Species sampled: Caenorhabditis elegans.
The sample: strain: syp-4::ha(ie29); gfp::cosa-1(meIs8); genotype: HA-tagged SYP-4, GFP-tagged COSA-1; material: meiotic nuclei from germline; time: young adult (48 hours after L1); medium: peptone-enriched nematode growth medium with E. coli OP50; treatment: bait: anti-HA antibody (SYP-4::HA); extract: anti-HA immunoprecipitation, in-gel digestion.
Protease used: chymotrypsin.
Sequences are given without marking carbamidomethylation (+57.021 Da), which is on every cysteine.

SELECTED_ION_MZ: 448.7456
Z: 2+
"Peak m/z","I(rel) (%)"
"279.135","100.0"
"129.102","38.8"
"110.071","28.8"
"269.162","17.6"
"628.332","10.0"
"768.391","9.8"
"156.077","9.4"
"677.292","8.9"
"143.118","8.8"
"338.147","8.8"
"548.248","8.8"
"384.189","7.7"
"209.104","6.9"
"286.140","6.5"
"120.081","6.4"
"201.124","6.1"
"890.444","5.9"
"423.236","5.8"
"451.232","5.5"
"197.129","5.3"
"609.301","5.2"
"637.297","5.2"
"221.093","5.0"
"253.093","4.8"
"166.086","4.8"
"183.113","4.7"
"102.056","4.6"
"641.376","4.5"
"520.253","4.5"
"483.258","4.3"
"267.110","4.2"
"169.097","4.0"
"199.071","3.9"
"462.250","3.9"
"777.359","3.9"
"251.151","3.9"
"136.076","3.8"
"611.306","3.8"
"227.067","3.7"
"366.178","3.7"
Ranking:
#1 KGLDVDHL - 99%
Mods: none | Calculated mass: 895.4763 Da | Precursor error: +0.4 ppm | Bond coverage: 4 of 7 | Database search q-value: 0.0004 | Residues the ladder does not order: G2-D4, H7-L8
Peak identities: imm(H) = 110.07; b2-NH3+ = 169.10; y2-H2O+ = 251.15; y2+ = 269.16; internal GLD = 286.14; y3-H2O+ = 366.18; y3+ = 384.19; y4+ = 483.26; b6-NH3+ = 611.31; b6+ = 628.33; y7+ = 768.39